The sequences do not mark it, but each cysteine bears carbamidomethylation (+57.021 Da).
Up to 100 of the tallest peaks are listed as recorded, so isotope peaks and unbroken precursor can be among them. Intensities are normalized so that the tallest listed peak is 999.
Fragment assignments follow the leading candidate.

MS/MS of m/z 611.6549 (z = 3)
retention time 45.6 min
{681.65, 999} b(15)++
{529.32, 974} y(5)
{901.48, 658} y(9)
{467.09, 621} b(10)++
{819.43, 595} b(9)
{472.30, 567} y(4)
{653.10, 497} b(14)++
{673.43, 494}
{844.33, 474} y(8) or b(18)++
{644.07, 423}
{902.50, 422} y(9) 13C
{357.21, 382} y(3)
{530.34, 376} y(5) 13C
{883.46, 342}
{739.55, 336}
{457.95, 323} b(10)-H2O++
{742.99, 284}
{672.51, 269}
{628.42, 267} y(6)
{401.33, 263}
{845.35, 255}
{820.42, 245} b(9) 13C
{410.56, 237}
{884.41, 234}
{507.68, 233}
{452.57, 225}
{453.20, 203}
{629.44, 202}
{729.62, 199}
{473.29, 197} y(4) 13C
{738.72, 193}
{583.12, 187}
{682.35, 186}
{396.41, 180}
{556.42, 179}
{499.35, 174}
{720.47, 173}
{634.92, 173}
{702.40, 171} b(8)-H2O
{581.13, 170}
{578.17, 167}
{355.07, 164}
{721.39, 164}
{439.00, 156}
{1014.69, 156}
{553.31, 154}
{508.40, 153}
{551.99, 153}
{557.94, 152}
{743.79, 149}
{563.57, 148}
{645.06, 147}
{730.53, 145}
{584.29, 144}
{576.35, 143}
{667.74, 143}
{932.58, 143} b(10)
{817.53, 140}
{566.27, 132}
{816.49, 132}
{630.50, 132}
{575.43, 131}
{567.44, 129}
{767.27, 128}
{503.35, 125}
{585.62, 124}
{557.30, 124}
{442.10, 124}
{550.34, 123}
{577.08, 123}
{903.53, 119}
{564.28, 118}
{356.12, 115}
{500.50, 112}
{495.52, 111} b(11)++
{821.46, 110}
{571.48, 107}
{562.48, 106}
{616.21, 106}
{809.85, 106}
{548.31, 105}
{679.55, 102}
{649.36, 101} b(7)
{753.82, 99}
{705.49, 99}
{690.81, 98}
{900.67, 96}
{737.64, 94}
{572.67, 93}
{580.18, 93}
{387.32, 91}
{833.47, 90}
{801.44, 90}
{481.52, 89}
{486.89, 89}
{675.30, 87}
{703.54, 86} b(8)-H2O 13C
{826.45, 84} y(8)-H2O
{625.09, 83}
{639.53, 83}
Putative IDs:
1. GSPQHAAAVIGDTVGDPLK	99%
Calculated mass: 1831.9428 Da
Precursor error: +0.0 ppm
Share of listed intensity explained: 40%
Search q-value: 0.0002
Source protein: H(+)-exporting diphosphatase (TCDM_04844, V5BFF6)
Protein positions: 758-776
Order taken from the database: G1-A7, A8-V9, D12-T13, P17-K19

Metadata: In terms of species, the sample is from Trypanosoma cruzi Dm28c. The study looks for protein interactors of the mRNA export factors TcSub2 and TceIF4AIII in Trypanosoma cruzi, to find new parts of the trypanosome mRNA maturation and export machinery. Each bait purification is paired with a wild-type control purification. Sample conditions: strain: Dm28c; genotype: wild type. Protein digestion was performed with trypsin. Run on LTQ Orbitrap XL ETD. Fragment masses are of low resolution, good to about 0.5 m/z.